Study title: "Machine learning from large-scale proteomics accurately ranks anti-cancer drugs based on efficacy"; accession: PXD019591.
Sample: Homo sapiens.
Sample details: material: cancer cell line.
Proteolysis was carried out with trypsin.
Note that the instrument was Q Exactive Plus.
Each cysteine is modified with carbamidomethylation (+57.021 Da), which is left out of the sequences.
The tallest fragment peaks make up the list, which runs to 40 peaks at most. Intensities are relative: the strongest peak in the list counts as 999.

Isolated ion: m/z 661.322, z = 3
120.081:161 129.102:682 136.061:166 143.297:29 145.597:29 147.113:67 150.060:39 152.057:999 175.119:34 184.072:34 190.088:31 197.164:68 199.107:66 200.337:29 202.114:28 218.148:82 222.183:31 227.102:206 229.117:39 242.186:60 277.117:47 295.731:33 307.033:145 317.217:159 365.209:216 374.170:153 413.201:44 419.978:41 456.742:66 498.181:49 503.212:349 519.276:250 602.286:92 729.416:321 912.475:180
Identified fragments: y1 +K (147.113), y2 +A (218.148), y3 +V (317.217), y5 +SD (519.276), y7 +PL (729.416), y7^2+ (365.209), b2 +KI (242.186), y1-18 (129.102), y9-98 (912.475), y9-98^2+ (456.742), int. PEF (374.170), int. PLSD (413.201), int. PEFE (503.212), immonium F (120.081)
Peptide: KIPEFEVENS(ph)PLSDVAK
Confidence: fairly high, 90%
PTMs: phosphorylation on S10
Formula: C85H137N20O32P
Calculated mass: 1980.9445 Da
Cleavages seen: 6 of 16
Precursor neutral mass: 1980.944 Da
Order taken from the database: K1-I2, P3-S10, P11-L12, S13-D14